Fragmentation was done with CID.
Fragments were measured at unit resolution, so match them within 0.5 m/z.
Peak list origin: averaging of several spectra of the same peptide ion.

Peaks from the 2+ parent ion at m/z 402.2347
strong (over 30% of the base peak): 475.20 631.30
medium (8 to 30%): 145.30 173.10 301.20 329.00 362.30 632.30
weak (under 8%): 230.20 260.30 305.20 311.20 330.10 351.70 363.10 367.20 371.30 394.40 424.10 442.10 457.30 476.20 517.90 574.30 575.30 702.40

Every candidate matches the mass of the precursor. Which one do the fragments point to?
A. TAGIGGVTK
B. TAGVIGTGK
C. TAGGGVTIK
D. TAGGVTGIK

Answer: B, TAGVIGTGK.

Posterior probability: 99%
Assignments: a2 (145.30), b2 (173.10), b3 (230.20), a4 (301.20), b4 (329.00), y4 (362.30), y4 isotope (363.10), b5-18 (424.10), b5 (442.10), y5 (475.20), y5 isotope (476.20), y6 (574.30), y6 isotope (575.30), y7 (631.30), y7 isotope (632.30), y8 (702.40)